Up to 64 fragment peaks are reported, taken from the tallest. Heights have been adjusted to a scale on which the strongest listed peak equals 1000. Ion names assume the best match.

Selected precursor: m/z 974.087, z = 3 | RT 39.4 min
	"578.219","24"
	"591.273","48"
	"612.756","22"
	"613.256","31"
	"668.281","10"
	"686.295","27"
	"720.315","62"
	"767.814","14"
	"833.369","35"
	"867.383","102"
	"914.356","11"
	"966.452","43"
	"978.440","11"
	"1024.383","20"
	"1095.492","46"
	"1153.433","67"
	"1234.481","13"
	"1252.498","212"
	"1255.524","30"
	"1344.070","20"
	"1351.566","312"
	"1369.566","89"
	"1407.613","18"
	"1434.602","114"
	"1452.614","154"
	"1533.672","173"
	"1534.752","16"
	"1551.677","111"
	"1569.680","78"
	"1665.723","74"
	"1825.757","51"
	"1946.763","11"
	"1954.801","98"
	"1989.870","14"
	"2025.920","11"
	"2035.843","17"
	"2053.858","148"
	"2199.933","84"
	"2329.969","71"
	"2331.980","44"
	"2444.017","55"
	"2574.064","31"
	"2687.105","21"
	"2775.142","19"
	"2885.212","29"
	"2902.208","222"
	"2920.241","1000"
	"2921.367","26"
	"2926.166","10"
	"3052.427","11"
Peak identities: y5 at 591.27; y6 +E at 720.32; y7 +F at 867.38; y8 +V at 966.45; y9 +E at 1095.49; y10 +C(cam) at 1255.52; y11 +N at 1369.57; y13 +TV at 1569.68; b10 at 1024.38; b11 +E at 1153.43; b12 +V at 1252.50; b13 +V at 1351.57; b14 +T at 1452.61; b15 +V at 1551.68; b16 +N at 1665.72; b16²⁺ at 833.37; b17 +C(cam) at 1825.76; b18 +E at 1954.80; b19 +V at 2053.86; b21 +FE at 2329.97; b22 +N at 2444.02; b24 +EN at 2687.11; b12-H2O at 1234.48; b14-H2O at 1434.60; b15-H2O at 1533.67; b19-CH4SO at 1989.87; b19-H2O at 2035.84; prec at 2920.24
Likeliest peptide: GSHSHGM(ox)EGQEVVTVNC(cam)EVFENENSK (confident)
Modified residues: oxidation on M7 and carbamidomethylation on C17; Theoretical neutral mass: 2919.2399 Da; Explained intensity: 82%; Bonds covered: 14 of 25; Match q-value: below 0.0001; Source protein: Fetuin B (fetub, A0A674APJ8); Order not shown by the fragments: G1-Q10, E23-N24, S25-K26

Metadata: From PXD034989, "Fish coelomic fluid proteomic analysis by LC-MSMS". Digestion: trypsin. Instrument for these spectra: timsTOF Pro.